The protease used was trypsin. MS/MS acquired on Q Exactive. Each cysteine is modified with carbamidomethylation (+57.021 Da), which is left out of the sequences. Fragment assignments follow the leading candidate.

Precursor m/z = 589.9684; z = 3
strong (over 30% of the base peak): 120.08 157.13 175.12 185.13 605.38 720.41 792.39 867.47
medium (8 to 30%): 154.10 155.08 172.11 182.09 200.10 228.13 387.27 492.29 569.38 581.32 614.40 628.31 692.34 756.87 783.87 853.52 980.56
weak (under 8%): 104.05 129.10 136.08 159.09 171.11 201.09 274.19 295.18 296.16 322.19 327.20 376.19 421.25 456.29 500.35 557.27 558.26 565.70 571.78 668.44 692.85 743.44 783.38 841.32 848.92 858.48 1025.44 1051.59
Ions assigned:
120.08	F immonium
157.13	a_2
175.12	y_1
185.13	b_2
201.09	internal AE
228.13	internal NL
274.19	y_2
387.27	y_3
500.35	y_4
571.78	y_9++
614.40	y_5
628.31	y_10++
692.34	y_11++
743.44	y_6
756.87	y_12++
783.38	y_13-H2O++
783.87	y_13-NH3++
792.39	y_13++
848.92	y_14++
858.48	y_7
1025.44	b_9
Peptide matches:
#1 ALAEQLFDDENLLVR plus a sodium ion in place of a proton (+21.982 Da), site not determined [highly likely, 90%]
Observed mass: 1766.883 Da